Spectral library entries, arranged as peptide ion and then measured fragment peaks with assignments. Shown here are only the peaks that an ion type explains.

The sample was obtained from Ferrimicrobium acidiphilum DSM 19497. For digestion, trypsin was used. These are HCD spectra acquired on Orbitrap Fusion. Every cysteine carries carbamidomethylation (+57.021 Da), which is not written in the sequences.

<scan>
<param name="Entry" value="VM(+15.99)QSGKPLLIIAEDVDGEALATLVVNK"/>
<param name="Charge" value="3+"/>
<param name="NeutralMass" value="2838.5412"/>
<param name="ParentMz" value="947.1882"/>
<masses>1229.682 1083.622 1114.653 756.918 360.225 1196.708 756.414 459.295 744.464 928.585 970.538 261.156 673.429 542.315 992.004 1572.801 1328.738 1057.632 1511.831 572.377 1443.770 247.111</masses>
<heights>100 97 73 50 49 46 44 43 41 40 35 33 33 32 32 28 26 26 25 22 20 14</heights>
<annotation>"y12" "b10" "y11" "b14++ 13C" "y3" "b11" "b14++" "y4" "y7" "y9" "b9" "y2" "y6" "b10++" "b19++" "y15" "y13" "y10" "b14" "y5" "y14" "b2"</annotation>
</scan>
Probability: 99%